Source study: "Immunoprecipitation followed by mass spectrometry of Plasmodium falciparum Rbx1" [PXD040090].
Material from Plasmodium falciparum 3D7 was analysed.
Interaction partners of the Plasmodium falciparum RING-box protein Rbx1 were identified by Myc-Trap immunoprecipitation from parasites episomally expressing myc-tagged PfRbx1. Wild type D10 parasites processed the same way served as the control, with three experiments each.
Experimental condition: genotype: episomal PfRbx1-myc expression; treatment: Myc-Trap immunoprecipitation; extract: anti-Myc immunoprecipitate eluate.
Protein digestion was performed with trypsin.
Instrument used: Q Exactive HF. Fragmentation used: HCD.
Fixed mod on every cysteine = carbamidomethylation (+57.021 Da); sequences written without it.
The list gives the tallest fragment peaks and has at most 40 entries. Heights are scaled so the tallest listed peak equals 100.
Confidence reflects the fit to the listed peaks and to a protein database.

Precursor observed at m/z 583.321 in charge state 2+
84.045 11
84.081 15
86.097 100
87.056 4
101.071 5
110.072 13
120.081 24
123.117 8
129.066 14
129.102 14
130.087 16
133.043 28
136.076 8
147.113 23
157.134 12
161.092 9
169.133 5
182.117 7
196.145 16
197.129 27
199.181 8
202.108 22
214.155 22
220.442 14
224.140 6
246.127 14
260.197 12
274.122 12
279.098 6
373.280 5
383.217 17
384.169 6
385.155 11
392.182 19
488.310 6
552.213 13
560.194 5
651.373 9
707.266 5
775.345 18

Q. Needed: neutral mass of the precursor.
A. In daltons, 1164.627, from (m/z − 1.00728) × 2.

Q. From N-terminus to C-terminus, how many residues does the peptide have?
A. It contains 9 residues.

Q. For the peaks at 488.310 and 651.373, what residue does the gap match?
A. Spacing 163.063 -> tyrosine (Y), residue mass 163.063.

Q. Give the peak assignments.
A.
m/z 84.045: immonium Q-NH3
m/z 84.081: immonium K-NH3
m/z 86.097: immonium L/I
m/z 101.071: a(1)
m/z 129.102: y(1)-H2O
m/z 130.087: y(1)-NH3
m/z 133.043: immonium C(cam)
m/z 136.076: immonium Y
m/z 147.113: y(1)
m/z 214.155: a(2)
m/z 224.140: b(2)-H2O
m/z 246.127: int. IC-CO
m/z 260.197: y(2)
m/z 274.122: int. IC
m/z 279.098: int. YD
m/z 373.280: y(3)
m/z 384.169: b(3)-H2O
m/z 385.155: b(3)-NH3
m/z 392.182: int. LYD
m/z 488.310: y(4)
m/z 552.213: int. CLYD
m/z 651.373: y(5)
m/z 775.345: b(6)-H2O

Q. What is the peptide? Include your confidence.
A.
1. QICLYDIIK - probable, 90%

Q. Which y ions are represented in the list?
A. y1, y2, y3, y4 and y5.